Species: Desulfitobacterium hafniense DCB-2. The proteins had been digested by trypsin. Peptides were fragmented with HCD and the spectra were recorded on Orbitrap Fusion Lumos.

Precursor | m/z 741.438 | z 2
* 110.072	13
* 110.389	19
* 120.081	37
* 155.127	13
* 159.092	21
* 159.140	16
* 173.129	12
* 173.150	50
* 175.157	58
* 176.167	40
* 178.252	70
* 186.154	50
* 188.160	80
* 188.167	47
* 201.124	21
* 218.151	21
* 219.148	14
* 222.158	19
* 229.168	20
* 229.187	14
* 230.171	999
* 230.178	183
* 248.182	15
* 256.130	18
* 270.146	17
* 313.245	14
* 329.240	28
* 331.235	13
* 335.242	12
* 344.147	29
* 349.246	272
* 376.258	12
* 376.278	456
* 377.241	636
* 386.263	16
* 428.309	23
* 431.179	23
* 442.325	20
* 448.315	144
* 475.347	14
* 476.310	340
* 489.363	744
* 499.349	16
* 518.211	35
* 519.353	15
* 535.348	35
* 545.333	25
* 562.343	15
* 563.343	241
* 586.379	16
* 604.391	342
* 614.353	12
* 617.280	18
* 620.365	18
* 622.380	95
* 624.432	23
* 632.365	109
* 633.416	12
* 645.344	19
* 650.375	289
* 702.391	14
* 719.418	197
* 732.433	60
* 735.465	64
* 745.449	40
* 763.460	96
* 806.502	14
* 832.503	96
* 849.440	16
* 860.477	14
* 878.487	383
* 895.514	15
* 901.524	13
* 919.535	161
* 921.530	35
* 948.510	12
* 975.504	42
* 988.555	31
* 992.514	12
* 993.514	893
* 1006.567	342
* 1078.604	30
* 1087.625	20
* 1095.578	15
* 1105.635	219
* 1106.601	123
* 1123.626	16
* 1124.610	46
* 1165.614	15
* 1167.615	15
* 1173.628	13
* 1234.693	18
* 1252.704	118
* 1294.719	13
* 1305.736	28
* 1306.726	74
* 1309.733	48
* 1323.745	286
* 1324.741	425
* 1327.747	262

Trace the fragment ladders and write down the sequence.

Precursor at m/z 741.438 and 2+, hence neutral mass 1480.861 Da.

y series (read from the C-terminus; start 19.018, water plus a proton):
y1 376.278: +357.260 = K(+229.16)
y2 489.363: +113.085 = L/I
y3 604.391: +115.028 = D
y4 719.418: +115.027 = D
y5 832.503: +113.085 = L/I
y6 919.535: +87.032 = S
y7 1006.567: +87.032 = S
y8 1105.635: +99.068 = V
From the last y ion to the intact peptide (MH+): 376.23 = F with the terminal +229.16

The b series goes from the N-terminus, and its starting value is a proton (1.007):
b1 377.241: +376.234 = F with the terminal +229.16
b2 476.310: +99.069 = V
b3 563.343: +87.033 = S
b4 650.375: +87.032 = S
b5 763.460: +113.085 = L/I
b6 878.487: +115.027 = D
b7 993.514: +115.027 = D
b8 1106.601: +113.087 = L/I
MH+ less water exceeds the last b ion by 357.26, corresponding to K(+229.16)

Calculated mass 1480.854 Da; matched peptide [TMT6plex]-FVSSIDDIK[TMT6plex]. The masses do not tell L from I, so that choice is not read from the ladders.

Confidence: 99%
Matched peaks:
120.081  imm. F
173.129  internal SI-CO
201.124  internal SI
230.171  intact tag
344.147  internal IDD
349.246  a1
376.278  y1
377.241  b1
431.179  internal SIDD
448.315  a2
476.310  b2
489.363  y2
535.348  a3
545.333  b3-H2O
563.343  b3
586.379  y3-H2O
604.391  y3
622.380  a4
632.365  b4-H2O
650.375  b4
702.391  y4-NH3
719.418  y4
732.433  precursor-H2O^2+
735.465  a5
745.449  b5-H2O
763.460  b5
832.503  y5
860.477  b6-H2O
878.487  b6
901.524  y6-H2O
919.535  y6
975.504  b7-H2O
988.555  y7-H2O
993.514  b7
1006.567  y7
1078.604  a8
1087.625  y8-H2O
1105.635  y8
1106.601  b8